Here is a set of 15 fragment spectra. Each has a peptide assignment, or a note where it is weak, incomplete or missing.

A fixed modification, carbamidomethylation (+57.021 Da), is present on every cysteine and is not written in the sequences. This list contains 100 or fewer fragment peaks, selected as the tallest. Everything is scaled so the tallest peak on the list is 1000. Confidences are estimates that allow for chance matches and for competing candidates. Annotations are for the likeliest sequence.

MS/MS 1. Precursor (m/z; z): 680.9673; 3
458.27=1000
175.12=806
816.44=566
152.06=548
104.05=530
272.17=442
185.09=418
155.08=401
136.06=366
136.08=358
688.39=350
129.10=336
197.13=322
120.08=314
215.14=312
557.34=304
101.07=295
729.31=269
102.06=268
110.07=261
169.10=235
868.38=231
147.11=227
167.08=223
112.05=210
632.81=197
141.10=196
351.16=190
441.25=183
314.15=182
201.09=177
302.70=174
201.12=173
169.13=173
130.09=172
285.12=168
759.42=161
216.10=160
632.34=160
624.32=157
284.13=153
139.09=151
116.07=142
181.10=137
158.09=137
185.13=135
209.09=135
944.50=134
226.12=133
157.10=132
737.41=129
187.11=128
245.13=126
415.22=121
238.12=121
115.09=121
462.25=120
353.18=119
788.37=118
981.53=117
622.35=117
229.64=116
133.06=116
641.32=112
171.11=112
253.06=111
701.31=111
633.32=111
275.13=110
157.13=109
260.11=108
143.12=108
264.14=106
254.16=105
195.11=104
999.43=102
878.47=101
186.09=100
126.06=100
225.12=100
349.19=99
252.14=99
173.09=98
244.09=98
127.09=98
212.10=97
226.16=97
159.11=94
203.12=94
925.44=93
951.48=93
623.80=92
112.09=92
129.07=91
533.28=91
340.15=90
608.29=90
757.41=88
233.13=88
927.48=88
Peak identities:
101.07  Imm-Q
104.05  Imm-M
112.09  Imm-R-NH3
136.08  Imm-Y
155.08  b2-H3PO4
158.09  y1-NH3
175.12  y1
229.64  y4²⁺
245.13  y2-NH3
252.14  b3-H3PO4
253.06  b2
260.11  internal GAM
349.19  b4-H3PO4
441.25  y4-NH3
458.27  y4
557.34  y5
688.39  y6
759.42  y7
816.44  y8
868.38  b9-H3PO4
927.48  y9-NH3
944.50  y9
999.43  b10-H3PO4
Peptide: AT(ph)PPPSYDGMQGAMVPVSR - leaning, 80% or ATPPPS(ph)YDGMQGAMVPVSR - doubtful, 20%

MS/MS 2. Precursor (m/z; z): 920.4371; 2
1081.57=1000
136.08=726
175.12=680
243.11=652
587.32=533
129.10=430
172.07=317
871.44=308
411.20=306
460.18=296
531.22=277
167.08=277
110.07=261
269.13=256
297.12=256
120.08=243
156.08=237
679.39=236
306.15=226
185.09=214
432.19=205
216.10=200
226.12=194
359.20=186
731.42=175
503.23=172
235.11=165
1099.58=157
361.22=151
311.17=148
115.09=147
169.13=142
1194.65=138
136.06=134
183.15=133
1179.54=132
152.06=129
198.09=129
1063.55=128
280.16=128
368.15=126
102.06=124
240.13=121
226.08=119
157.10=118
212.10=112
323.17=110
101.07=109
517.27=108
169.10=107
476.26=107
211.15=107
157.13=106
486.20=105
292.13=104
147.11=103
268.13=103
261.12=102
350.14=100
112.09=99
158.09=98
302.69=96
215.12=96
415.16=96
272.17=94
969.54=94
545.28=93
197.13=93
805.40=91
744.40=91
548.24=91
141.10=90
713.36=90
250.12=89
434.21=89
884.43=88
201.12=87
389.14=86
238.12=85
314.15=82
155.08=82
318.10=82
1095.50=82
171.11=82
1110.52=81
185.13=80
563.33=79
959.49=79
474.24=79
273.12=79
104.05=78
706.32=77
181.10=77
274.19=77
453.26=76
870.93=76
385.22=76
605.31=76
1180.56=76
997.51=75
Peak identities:
102.06  Imm-E
112.09  Imm-R-NH3
136.08  Imm-Y
158.09  y1-NH3
172.07  b2
175.12  y1
198.09  internal GTG-H2O
215.12  a3
216.10  internal GTG
226.08  b3-NH3
243.11  b3
274.19  y2
292.13  internal GAY
306.15  internal AYA
361.22  y3
460.18  b5-NH3
531.22  b6-NH3
548.24  b6
587.32  y5
713.36  y7-H3PO4
1081.57  y11-H3PO4
1179.54  y11
1180.56  y11 isotope
1194.65  y12-H3PO4
Peptide: NGAYAALPLGTGS(ph)PESVR - fairly confident, 90% or NGAYAALPLGT(ph)GSPESVR - doubtful, 5%
Theoretical neutral mass: 1838.8564 Da
Precursor error: +1.8 ppm

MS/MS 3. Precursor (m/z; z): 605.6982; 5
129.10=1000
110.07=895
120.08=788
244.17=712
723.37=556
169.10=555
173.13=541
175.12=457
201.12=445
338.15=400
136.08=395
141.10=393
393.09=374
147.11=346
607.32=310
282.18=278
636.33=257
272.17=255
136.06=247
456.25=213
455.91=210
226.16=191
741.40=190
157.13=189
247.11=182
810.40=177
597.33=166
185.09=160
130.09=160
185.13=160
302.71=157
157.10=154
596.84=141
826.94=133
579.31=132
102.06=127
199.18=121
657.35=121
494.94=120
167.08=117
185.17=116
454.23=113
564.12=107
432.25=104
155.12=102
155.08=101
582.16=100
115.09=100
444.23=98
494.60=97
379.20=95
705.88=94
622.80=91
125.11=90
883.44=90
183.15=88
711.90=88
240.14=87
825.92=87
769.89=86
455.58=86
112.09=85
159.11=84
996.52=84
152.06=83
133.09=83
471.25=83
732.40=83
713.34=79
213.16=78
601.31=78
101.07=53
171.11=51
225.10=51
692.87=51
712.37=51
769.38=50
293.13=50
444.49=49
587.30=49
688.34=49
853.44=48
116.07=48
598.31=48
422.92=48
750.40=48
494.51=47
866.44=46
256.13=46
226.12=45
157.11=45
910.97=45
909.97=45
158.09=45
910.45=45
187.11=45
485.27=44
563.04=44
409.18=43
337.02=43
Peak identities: none made
Peptide: no confident match

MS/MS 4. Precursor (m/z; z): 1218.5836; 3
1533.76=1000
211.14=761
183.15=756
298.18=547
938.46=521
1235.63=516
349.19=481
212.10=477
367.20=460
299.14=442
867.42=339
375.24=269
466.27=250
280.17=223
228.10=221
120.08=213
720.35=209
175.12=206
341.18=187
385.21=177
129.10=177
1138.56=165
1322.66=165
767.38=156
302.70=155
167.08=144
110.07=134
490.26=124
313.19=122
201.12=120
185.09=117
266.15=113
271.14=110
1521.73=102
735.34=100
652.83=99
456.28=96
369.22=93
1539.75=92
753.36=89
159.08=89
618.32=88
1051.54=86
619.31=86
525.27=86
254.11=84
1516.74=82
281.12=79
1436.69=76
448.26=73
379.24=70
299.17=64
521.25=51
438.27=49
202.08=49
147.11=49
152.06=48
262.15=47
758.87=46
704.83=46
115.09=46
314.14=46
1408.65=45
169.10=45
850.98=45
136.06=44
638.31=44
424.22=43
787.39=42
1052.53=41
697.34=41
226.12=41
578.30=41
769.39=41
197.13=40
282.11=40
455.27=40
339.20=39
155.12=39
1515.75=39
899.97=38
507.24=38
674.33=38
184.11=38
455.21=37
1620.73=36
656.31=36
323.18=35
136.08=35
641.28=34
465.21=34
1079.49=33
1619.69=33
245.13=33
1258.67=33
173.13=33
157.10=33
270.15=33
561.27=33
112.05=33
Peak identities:
110.07  Imm-H
120.08  Imm-F
157.10  internal SP-CO
159.08  b2
167.08  internal SP-H2O
173.13  internal SI-CO
175.12  y1
183.15  internal IP-CO
184.11  internal PN-CO
185.09  internal SP
197.13  internal VP
201.12  internal SI
202.08  internal SN
211.14  internal IP
212.10  internal PN
228.10  b3-H3PO4
245.13  y2-NH3
262.15  y2
280.17  internal SIP-H2O
281.12  internal PNS-H2O
298.18  internal SIP
299.14  internal PNS
341.18  b4-H3PO4
369.22  internal PSIA
375.24  y3
385.21  internal PLSS
490.26  y4
561.27  y10-NH3²⁺
618.32  y11²⁺
619.31  y5
652.83  y12-H2O²⁺
674.33  b7-H3PO4
720.35  y6
758.87  y14-NH3²⁺
767.38  y14²⁺
787.39  b8-H3PO4
867.42  y7
938.46  y8
1051.54  y9
1052.53  y9 isotope
1138.56  y10
1235.63  y11
1322.66  y12
1436.69  y13
1515.75  y14-H2O
1516.74  y14-NH3
1533.76  y14
1539.75  b15-H3PO4
Peptide: SAS(ph)LTTMLDVHSNSIPLSSVPNSPSIAFTEDLSR - doubtful, 25% or SASLTT(ph)MLDVHSNSIPLSSVPNSPSIAFTEDLSR - doubtful, 20% or SASLTTMLDVHSNS(ph)IPLSSVPNSPSIAFTEDLSR - doubtful, 15% or SASLT(ph)TMLDVHSNSIPLSSVPNSPSIAFTEDLSR - doubtful, 15% or another sequence or form - doubtful, 25%

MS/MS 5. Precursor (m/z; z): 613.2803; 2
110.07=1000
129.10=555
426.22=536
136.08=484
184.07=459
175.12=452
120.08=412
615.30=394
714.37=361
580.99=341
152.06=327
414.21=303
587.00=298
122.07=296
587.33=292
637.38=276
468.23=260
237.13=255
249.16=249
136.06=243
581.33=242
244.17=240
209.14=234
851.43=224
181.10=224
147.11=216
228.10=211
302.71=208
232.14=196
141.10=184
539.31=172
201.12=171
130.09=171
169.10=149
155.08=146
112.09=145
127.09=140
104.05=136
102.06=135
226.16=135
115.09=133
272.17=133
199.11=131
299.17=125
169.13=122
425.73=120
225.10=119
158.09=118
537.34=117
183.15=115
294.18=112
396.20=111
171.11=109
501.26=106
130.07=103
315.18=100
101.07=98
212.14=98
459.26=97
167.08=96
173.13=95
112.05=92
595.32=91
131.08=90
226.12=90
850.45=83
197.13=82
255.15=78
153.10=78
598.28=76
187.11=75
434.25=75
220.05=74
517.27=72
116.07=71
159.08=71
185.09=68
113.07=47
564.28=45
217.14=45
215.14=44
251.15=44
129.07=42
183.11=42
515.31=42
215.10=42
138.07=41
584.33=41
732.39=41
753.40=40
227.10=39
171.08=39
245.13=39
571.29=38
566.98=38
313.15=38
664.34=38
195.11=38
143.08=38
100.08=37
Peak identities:
110.07  Imm-H
112.09  Imm-R-NH3
136.08  Imm-Y
158.09  y1-NH3
175.12  y1
232.14  y2
249.16  a2
315.18  y3-H3PO4
396.20  b3-H2O
414.21  b3
426.22  y7-H3PO4²⁺
501.26  y4-H3PO4
564.28  precursor-H3PO4²⁺
615.30  y5-H3PO4
714.37  y6-H3PO4
851.43  y7-H3PO4
Peptide: YIHVNWT(ph)GR - confident, 99%
Theoretical neutral mass: 1224.5441 Da
Precursor error: +1.6 ppm

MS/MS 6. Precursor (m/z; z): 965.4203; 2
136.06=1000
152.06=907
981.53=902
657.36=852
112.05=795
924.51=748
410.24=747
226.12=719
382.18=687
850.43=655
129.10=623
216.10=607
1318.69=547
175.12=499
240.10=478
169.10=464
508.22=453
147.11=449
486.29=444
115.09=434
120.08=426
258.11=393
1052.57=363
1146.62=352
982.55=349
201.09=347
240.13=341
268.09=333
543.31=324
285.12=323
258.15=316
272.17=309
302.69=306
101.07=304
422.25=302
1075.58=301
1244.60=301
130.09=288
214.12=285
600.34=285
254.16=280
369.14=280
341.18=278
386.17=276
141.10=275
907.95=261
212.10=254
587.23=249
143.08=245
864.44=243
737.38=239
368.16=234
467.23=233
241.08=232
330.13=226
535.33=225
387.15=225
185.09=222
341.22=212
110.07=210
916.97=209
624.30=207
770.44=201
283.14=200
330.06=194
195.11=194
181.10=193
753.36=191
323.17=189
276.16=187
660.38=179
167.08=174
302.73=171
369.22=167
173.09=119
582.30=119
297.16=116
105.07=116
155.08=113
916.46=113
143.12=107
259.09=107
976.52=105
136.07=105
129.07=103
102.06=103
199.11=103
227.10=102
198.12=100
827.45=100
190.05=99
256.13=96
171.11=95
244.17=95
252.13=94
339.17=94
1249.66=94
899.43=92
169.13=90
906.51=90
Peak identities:
101.07  Imm-Q
102.06  Imm-E
129.10  y1-H2O
130.09  y1-NH3
147.11  y1
212.10  internal GPG
216.10  b2
226.12  internal AGP
258.15  y2-H2O
276.16  y2
283.14  internal AGPG
285.12  b3-H3PO4
386.17  b4-H3PO4
486.29  y4
543.31  y5
582.30  y13-NH3²⁺
600.34  y6
657.36  y7
770.44  y8
827.45  y9
906.51  y10-H2O
924.51  y10
981.53  y11
982.55  y11 isotope
1052.57  y12
1249.66  y14-H3PO4
Peptide: SQS(ph)TVS(ph)QAGPGLGGGPLEK - leaning, 65% or SQST(ph)VS(ph)QAGPGLGGGPLEK - doubtful, 25%

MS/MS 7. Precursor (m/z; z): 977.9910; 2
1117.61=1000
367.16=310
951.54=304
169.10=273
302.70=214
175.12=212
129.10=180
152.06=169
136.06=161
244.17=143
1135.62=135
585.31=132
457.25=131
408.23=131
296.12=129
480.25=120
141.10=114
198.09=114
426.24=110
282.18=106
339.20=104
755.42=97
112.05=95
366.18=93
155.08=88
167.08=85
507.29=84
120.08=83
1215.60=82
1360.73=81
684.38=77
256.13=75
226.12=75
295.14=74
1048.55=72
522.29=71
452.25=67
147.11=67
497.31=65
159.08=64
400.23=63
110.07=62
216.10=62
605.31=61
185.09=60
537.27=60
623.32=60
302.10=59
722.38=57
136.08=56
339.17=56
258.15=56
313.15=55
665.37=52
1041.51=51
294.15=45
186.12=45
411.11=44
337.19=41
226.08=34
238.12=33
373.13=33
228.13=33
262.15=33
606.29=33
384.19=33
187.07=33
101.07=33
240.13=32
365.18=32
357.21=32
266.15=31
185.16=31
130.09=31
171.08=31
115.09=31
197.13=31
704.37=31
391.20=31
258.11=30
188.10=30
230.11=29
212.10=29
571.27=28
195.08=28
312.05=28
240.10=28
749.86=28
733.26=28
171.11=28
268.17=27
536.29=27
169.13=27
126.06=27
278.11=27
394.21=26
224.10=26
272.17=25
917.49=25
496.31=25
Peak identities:
101.07  a1
141.10  internal PA-CO
155.08  internal GP
167.08  internal SP-H2O
169.10  internal PA
169.13  internal VP-CO
171.11  internal LG
175.12  y1
185.09  internal SP
188.10  a2
197.13  internal VP
198.09  b2-H2O
212.10  internal GPG
216.10  b2
226.12  internal PGA
228.13  internal VQ
238.12  internal SPA-H2O
240.13  internal LGS-H2O
256.13  internal SPA
258.15  internal LGS
268.17  internal PVA
282.18  internal PAL
295.14  b3-H2O
296.12  b3-NH3
313.15  b3
339.20  internal PALG
357.21  internal LGSV
366.18  b4-H2O
367.16  b4-NH3
384.19  b4
400.23  y4
426.24  internal PALGS
457.25  y5
480.25  b5-NH3
536.29  b6-H2O
537.27  b6-NH3
585.31  y6
623.32  b7-H2O
684.38  y7
722.38  b8-H2O
755.42  y8
951.54  y10
1117.61  y12-H3PO4
1215.60  y12
1360.73  y15-H3PO4
Peptide: QSPALGSVPS(ph)PVAVQGPGAR - leaning, 80% or QSPALGS(ph)VPSPVAVQGPGAR - doubtful, 20%

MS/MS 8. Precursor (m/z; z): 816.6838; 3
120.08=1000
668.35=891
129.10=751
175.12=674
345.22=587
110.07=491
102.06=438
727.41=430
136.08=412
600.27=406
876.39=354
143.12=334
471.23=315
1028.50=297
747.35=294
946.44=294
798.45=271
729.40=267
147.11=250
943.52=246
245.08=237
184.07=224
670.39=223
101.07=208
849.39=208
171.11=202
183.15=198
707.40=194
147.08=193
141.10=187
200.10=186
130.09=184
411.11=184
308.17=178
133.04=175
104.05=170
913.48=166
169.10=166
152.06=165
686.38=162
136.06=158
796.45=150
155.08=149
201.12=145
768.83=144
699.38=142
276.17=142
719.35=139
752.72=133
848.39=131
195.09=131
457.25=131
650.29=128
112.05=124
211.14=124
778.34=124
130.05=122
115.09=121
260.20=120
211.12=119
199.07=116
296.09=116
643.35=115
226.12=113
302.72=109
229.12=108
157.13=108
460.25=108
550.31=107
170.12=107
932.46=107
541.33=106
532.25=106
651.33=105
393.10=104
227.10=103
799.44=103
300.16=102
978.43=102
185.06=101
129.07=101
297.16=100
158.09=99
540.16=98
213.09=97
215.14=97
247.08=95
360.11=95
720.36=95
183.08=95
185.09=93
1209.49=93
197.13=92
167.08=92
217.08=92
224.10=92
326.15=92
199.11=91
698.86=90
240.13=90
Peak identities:
102.06  Imm-E
110.07  Imm-H
133.04  Imm-C(cam)
158.09  y1-NH3
175.12  y1
195.09  b2
226.12  internal AGP
300.16  internal AID
308.17  b3
345.22  y3
360.11  internal DDE
457.25  y9²⁺
460.25  y4
550.31  b5
670.39  y6
727.41  y7
798.45  y8
849.39  b8-H3PO4
913.48  y9
978.43  b9-H3PO4
1028.50  y10
1209.49  b11-H3PO4
Peptide: GHLLES(ph)DDECAIDDAGPLDGLR - confident, 99%
Theoretical neutral mass: 2447.0312 Da
Precursor error: -0.7 ppm

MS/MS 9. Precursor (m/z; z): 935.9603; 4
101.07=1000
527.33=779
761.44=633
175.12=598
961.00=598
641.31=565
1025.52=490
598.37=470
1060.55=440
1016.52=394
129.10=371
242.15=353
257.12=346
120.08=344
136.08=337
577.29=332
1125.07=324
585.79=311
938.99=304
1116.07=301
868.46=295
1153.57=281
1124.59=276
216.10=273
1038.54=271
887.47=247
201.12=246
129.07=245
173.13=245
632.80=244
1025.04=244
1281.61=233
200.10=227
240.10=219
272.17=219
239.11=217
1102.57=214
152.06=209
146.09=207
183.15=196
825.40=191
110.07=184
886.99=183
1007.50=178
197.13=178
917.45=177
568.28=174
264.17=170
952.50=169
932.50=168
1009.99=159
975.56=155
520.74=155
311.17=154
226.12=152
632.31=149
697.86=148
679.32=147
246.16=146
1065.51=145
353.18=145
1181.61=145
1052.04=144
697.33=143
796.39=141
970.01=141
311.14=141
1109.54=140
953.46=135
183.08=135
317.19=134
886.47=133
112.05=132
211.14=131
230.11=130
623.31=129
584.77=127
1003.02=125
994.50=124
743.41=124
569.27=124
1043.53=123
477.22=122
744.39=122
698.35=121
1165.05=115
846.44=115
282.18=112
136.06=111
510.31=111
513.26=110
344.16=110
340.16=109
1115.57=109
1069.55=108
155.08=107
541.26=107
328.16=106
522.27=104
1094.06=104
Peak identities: none made
Peptide: none found

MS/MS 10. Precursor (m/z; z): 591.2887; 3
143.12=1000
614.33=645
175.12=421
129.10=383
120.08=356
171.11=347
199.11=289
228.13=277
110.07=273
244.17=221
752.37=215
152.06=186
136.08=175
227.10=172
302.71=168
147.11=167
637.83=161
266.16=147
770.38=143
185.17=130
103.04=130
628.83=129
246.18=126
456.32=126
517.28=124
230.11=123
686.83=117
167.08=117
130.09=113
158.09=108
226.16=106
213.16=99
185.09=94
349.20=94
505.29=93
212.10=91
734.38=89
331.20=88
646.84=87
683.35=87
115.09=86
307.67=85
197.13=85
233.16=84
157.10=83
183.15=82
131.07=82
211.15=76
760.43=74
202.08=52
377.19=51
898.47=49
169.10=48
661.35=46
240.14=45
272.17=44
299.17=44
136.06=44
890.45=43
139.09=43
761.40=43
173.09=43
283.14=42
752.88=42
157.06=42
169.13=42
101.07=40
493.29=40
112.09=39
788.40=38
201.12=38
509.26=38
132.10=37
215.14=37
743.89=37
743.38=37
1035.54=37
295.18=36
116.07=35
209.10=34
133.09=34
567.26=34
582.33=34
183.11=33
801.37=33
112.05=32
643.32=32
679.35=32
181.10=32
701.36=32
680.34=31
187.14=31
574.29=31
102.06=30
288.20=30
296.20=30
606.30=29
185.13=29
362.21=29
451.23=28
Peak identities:
110.07  Imm-H
112.09  Imm-R-NH3
143.12  a2
158.09  y1-NH3
171.11  b2
175.12  y1
212.10  internal GAT-H2O
228.13  b3
230.11  internal GAT
240.14  internal PAA
299.17  b4
307.67  y6²⁺
377.19  internal PAAH
505.29  internal PAAHK
517.28  y5
567.26  y10²⁺
614.33  y6
637.83  y13-H3PO4²⁺
683.35  y7-H3PO4
686.83  y13²⁺
770.38  y8-H3PO4
898.47  y9-H3PO4
1035.54  y10-H3PO4
Peptide: AVGATPAAHKSS(ph)PPSASR - tentative, 60% or AVGATPAAHKS(ph)SPPSASR - tentative, 40%

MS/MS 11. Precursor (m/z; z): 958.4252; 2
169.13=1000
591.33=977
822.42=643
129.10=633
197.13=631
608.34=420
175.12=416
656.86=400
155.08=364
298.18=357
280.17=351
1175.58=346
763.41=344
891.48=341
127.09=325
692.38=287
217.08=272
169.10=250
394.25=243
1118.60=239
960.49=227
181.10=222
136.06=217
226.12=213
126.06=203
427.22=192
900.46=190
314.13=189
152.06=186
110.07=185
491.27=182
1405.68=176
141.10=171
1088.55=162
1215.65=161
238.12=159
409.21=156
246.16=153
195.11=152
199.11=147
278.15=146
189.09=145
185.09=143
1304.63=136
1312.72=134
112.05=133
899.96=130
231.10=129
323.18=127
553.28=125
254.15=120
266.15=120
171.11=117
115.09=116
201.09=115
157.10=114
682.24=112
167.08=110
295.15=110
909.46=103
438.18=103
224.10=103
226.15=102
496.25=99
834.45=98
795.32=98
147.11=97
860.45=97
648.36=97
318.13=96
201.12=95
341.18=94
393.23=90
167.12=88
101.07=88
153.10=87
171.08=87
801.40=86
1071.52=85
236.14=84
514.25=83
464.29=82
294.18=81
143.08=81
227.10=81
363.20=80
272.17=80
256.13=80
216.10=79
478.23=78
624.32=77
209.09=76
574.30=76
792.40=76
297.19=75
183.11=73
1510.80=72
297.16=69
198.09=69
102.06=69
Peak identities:
101.07  Imm-Q
102.06  Imm-E
175.12  y1
189.09  a2
217.08  b2
246.16  y2
280.17  internal PVT-H2O
298.18  internal PVT
314.13  b3
318.13  internal TES
341.18  internal AATP
427.22  internal EPVT
496.25  b5-H2O
514.25  b5
574.30  y5-NH3
591.33  y5
692.38  y6
763.41  y7
801.40  y16-H3PO4²⁺
834.45  y8
891.48  y9
960.49  y10-H3PO4
1088.55  y11-H3PO4
1175.58  y12-H3PO4
1304.63  y13-H3PO4
1405.68  y14-H3PO4
Peptide: SEPVTESQS(ph)GAATPTFAR - fairly confident, 95% or SEPVTES(ph)QSGAATPTFAR - doubtful, 5%
Theoretical neutral mass: 1914.8361 Da
Precursor error: -0.1 ppm

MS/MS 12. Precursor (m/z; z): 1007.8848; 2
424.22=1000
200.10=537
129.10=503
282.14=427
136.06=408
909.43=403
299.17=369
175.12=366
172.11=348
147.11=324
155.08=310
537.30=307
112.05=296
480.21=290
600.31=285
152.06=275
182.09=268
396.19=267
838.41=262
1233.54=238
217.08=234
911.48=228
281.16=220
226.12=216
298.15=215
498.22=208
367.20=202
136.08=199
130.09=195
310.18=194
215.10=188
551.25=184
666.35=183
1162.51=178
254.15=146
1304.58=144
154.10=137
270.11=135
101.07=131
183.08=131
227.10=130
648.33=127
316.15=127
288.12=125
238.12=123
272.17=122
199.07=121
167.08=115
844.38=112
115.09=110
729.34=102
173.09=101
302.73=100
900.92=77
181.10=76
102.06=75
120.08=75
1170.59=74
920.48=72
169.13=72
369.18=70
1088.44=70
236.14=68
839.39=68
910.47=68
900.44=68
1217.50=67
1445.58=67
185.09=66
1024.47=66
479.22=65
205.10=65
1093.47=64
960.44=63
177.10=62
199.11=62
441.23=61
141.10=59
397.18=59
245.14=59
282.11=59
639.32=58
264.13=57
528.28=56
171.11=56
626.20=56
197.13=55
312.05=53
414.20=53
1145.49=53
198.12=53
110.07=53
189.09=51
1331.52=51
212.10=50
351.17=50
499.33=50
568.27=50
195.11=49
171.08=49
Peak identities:
101.07  a1
102.06  Imm-E
129.10  y1-H2O
130.09  y1-NH3
136.08  Imm-Y
147.11  y1
155.08  internal TA-H2O
171.11  internal AV
172.11  a2
173.09  internal TA
182.09  b2-H2O
183.08  b2-NH3
189.09  internal DT-CO
199.07  internal DT-H2O
200.10  b2
215.10  internal VD
217.08  internal DT
270.11  internal DTA-H2O
281.16  b3-H2O
282.14  b3-NH3
288.12  internal DTA
298.15  internal VDT-H2O
299.17  b3
310.18  y2
316.15  internal VDT
367.20  y3
396.19  b4-H2O
414.20  b4
424.22  y4
498.22  b5-NH3
537.30  y5
568.27  b6-H2O
648.33  y6-H2O
666.35  y6
909.43  y9
1024.47  y10
1093.47  y11-H3PO4
1331.52  y13-H3PO4
Peptide: QAVDTAAS(ph)S(ph)DAGDEIGGYK - confident, 98%
Theoretical neutral mass: 2013.7606 Da
Precursor error: -2.7 ppm

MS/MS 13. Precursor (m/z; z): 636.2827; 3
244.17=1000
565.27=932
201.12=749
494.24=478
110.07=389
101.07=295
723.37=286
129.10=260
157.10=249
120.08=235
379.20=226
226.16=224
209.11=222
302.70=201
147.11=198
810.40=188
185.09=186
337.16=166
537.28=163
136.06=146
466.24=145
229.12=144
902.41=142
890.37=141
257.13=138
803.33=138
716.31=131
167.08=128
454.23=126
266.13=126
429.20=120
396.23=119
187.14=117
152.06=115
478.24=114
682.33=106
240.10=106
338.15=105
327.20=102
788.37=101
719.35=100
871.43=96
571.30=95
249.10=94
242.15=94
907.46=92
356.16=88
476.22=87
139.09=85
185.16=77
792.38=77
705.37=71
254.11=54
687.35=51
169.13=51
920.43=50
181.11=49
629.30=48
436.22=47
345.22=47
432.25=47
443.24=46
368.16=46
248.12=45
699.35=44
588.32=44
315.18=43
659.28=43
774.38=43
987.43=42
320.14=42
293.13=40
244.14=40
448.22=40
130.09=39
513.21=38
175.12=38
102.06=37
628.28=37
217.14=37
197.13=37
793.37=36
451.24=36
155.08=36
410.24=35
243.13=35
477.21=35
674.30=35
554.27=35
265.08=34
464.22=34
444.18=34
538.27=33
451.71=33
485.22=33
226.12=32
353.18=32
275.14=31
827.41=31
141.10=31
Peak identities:
101.07  Imm-Q
110.07  Imm-H
120.08  Imm-F
129.10  y1-H2O
130.09  y1-NH3
147.11  y1
155.08  internal PG
157.10  internal PS-CO
167.08  internal PS-H2O
181.11  internal HA-CO
185.09  internal PS
201.12  a2
209.11  internal HA
226.12  internal APG
226.16  y2-H2O
229.12  b2
242.15  internal IQ
244.17  y2
266.13  internal QH
327.20  y3-H2O
337.16  internal QHA
345.22  y3
353.18  y7-H2O²⁺
432.25  y4
451.71  b9-H3PO4²⁺
454.23  y9²⁺
466.24  a4
476.22  internal PSSGF
477.21  b4-NH3
494.24  b4
537.28  a5
565.27  b5
719.35  b7
723.37  y7
788.37  b8-H3PO4
792.38  y8-H2O
793.37  y8-NH3
810.40  y8
902.41  b9-H3PO4
907.46  y9
Peptide: DIQHAPGS(ph)NPSSGFSTPK - fairly confident, 85% or DIQHAPGSNPSSGFS(ph)TPK - doubtful, 5%
Theoretical neutral mass: 1905.8258 Da
Precursor error: +0.2 ppm

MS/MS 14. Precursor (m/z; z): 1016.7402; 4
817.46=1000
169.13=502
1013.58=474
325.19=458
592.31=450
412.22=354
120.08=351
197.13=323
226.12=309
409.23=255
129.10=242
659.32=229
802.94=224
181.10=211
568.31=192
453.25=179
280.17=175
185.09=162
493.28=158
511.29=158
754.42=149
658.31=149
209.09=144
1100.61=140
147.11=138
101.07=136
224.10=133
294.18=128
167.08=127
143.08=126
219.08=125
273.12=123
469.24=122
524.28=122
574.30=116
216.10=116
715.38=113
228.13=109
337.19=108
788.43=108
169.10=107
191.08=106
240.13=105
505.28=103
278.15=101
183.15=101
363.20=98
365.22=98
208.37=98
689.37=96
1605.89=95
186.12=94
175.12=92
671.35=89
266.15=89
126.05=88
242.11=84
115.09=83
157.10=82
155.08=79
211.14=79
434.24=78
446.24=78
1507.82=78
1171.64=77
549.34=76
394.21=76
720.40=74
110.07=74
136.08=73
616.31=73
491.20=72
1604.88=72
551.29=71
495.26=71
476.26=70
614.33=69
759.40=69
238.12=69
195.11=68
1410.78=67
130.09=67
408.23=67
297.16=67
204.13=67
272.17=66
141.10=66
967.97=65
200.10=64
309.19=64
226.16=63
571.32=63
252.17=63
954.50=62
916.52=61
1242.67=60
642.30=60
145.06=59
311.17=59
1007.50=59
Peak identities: none made
Peptide: unknown

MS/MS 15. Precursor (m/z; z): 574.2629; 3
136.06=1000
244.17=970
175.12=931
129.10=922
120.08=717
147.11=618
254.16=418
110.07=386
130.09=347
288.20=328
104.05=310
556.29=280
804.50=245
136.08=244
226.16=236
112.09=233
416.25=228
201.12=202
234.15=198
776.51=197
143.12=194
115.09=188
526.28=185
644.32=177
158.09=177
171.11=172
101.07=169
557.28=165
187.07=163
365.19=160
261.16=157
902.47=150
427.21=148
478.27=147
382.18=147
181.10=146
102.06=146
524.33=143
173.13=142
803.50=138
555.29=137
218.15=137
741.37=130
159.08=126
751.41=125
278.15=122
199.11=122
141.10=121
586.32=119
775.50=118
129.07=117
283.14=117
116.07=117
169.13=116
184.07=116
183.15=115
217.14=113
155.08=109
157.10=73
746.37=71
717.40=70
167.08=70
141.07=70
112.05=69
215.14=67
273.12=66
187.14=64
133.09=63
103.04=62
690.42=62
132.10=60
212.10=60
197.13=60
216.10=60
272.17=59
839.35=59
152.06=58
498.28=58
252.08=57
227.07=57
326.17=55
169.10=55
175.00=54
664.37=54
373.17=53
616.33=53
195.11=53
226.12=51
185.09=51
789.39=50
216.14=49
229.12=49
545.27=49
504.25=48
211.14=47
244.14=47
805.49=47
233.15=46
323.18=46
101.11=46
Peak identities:
101.11  Imm-K
104.05  Imm-M
112.09  Imm-R-NH3
129.10  y1-H2O
130.09  y1-NH3
147.11  y1
216.14  y2-H2O
234.15  y2
244.14  b2
365.19  y3
427.21  b4-H3PO4
478.27  y4
526.28  b5-H3PO4
664.37  y6
741.37  b7-H3PO4
751.41  y7
839.35  b7
Peptide: SRNS(ph)VTNMSSVLMSK - leaning, 65% or S(ph)RNSVTNMSSVLMSK - doubtful, 25% or SRNSVT(ph)NMSSVLMSK - doubtful, 10%

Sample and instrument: The analysed material came from Neurospora crassa. Mass spectrometer used: Q Exactive.